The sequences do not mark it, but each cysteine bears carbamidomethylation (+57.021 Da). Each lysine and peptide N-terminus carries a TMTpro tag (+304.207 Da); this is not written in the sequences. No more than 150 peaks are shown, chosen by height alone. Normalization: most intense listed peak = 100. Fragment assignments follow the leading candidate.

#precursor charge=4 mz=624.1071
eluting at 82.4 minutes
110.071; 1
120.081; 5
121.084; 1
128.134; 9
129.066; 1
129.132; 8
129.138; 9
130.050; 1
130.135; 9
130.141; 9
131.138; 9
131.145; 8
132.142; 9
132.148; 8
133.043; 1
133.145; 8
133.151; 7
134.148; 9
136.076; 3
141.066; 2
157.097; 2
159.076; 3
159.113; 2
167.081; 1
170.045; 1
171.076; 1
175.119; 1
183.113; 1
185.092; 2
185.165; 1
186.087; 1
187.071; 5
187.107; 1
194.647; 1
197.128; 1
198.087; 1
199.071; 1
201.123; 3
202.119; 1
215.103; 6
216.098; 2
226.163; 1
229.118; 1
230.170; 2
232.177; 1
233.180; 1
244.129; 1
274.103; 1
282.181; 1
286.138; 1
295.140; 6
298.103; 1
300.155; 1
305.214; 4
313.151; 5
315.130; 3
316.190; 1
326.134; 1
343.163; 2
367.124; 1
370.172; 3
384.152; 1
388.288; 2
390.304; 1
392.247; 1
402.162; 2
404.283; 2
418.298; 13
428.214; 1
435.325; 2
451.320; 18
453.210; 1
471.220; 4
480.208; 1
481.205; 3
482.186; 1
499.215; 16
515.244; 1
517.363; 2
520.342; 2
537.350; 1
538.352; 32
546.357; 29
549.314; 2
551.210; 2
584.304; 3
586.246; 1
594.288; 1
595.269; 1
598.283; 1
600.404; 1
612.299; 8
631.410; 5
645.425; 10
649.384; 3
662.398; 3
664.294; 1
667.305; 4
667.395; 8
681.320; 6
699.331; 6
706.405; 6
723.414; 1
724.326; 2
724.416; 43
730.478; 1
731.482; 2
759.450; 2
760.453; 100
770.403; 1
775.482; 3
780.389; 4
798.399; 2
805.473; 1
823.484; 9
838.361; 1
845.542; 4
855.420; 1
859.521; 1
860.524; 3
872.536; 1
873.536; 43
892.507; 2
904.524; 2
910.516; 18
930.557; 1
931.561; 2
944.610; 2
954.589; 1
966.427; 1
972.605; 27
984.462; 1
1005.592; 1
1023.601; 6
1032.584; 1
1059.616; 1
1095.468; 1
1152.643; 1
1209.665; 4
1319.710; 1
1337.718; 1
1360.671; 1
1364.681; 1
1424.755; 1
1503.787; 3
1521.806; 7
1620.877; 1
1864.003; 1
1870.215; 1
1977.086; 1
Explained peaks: 128.13 (reporter ion), 129.13 (reporter ion), 129.14 (reporter ion), 130.14 (reporter ion), 130.14 (reporter ion), 131.14 (reporter ion), 131.15 (reporter ion), 132.14 (reporter ion), 132.15 (reporter ion), 133.15 (reporter ion), 133.15 (reporter ion), 134.15 (reporter ion), 157.10 (int(VG)), 159.08 (int(GE-CO)), 159.11 (int(SV-CO)), 167.08 (int(PS-H2O)), 183.11 (int(IS-H2O)), 185.09 (int(PS)), 186.09 (int(QG)), 187.07 (int(GE)), 187.11 (int(SV)), 197.13 (int(VP)), 198.09 (int(SQ-H2O)), 201.12 (int(IS)), 215.10 (int(VD)), 216.10 (int(SQ)), 226.16 (y1²⁺), 229.12 (int(DI)), 244.13 (int(SVG)), 274.10 (int(GES)), 286.14 (int(VGE)), 295.14 (int(PSQ-H2O)), 300.16 (int(GEI)), 305.21 (whole tag), 313.15 (int(PSQ)), 315.13 (int(QGE)), 343.16 (int(QVD)), 370.17 (int(PSQG)), 390.30 (a1), 402.16 (int(SQGE)), 418.30 (b1), 428.21 (int(QGEI)), 451.32 (y1), 499.22 (int(PSQGE)), 520.34 (y2-H2O), 538.35 (y2), 546.36 (b2), 612.30 (int(PSQGEI)), 645.43 (b3), 649.38 (y3-H2O), 667.40 (y3), 706.41 (y4-H2O), 724.42 (y4), 760.45 (b4), 805.47 (y5-H2O), 823.48 (y5), 845.54 (a5), 873.54 (b5), 892.51 (y6-H2O), 910.52 (y6), 944.61 (a6), 954.59 (b6-H2O), 972.61 (b6), 1005.59 (y7-H2O), 1023.60 (y7), 1152.64 (y8), 1209.67 (y9), 1319.71 (y10-H2O), 1337.72 (y10), 1424.76 (y11), 1503.79 (y12-H2O), 1521.81 (y12), 1620.88 (y13)
Proposed peptides: {"LQVDIVPSQGEISVGESK": "99%"}
PTMs: only the fixed ones
Molecular formula: C97[13C]14H187N23[15N]4O36
Monoisotopic mass: 2492.3983 Da
Error: +0.4 ppm
Matched intensity: 82%
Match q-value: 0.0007
Protein's organism: Rattus norvegicus
Neutral mass: 2492.399 Da
Specificity: one end was not made by the enzyme
Residues the ladder does not order: none

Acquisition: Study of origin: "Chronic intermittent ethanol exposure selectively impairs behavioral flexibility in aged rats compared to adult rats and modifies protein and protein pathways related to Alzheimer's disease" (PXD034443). The sample material stems from Rattus norvegicus. Sample conditions: material: hippocampus; time: aged (70 weeks old at start); tmt mix: ethanol gavage and water gavage rats; fraction: 2. Digestion enzyme: trypsin. Run on Q Exactive HF.